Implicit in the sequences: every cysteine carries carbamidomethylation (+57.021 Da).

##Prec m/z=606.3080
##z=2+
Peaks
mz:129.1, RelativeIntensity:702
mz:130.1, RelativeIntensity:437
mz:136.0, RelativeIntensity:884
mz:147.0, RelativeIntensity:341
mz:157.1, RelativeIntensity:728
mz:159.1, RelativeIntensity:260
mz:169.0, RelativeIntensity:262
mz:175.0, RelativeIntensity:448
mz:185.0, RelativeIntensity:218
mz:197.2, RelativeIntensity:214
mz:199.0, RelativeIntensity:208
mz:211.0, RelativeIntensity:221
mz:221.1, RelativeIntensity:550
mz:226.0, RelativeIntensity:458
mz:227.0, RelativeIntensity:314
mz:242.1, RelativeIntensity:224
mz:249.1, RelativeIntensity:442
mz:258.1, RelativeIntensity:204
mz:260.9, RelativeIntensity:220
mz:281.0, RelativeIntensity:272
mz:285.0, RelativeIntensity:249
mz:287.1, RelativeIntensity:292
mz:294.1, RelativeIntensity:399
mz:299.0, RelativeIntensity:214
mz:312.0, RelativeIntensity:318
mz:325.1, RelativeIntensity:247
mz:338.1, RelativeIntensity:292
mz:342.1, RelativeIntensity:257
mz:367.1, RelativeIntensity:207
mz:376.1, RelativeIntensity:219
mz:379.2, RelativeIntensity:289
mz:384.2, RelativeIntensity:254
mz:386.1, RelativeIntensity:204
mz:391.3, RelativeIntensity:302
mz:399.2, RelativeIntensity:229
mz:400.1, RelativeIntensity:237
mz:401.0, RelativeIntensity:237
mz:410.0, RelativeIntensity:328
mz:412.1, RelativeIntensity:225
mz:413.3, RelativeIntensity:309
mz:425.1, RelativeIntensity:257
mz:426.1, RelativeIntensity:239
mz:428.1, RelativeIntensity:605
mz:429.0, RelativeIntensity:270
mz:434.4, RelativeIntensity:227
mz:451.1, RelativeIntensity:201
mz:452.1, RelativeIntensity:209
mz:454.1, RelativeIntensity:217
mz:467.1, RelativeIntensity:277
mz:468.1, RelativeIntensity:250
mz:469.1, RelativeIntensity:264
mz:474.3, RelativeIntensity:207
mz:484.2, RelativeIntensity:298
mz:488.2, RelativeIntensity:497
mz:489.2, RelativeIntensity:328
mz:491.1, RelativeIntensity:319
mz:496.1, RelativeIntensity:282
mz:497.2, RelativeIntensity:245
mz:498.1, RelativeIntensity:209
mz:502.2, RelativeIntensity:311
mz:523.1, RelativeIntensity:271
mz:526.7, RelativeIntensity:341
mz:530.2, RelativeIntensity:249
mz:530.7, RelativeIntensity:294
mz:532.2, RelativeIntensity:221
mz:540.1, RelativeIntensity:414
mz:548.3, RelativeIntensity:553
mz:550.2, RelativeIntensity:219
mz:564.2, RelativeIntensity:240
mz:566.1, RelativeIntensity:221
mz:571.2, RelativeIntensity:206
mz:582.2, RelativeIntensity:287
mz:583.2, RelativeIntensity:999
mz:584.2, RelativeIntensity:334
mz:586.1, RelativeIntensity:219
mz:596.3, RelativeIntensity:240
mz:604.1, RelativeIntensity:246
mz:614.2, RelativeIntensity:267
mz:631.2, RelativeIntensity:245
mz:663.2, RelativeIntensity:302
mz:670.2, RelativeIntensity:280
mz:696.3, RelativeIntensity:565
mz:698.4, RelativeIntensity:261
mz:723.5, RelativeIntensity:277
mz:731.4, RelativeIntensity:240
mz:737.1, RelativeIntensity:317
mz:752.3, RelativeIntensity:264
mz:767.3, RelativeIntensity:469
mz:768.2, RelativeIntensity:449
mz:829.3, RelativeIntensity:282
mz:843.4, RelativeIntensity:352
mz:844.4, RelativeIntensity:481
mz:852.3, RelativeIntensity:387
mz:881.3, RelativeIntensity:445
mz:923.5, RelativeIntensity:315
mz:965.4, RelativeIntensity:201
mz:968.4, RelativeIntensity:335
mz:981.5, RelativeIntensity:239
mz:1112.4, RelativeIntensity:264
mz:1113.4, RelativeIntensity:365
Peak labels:
y(1) +K	147.0
y(2) +F	294.1
y(3) +M	425.1
y(4) +A	496.1
y(5) +S	583.2
y(6) +L	696.3
y(7) +A	767.3
y(7)²⁺	384.2
y(8) +N	881.3
y(9) +S	968.4
y(11) +GS	1112.4
b(2) +VG	157.1
b(5)-NH3	428.1
a(2)	129.1
y(5) M+1	584.2
Peptide call: VGSSNALSAMFK - very high
Modifications: none
Chemical formula: C52H86N14O17S
Bond coverage: 11 of 11
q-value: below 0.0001
Source protein: Uncharacterized protein (Tery_0837, Q117S4)
Species: Trichodesmium erythraeum
Precursor neutral mass: 1210.601 Da
Residues the ladder does not order: none

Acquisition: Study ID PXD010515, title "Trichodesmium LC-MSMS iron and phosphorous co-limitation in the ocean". Origin (species): Trichodesmium erythraeum IMS101. Recorded for this sample: strain: IMS101. Enzyme used for proteolysis: trypsin. Data acquired on Orbitrap Fusion. Fragments were measured at unit resolution, so match them within 0.5 m/z.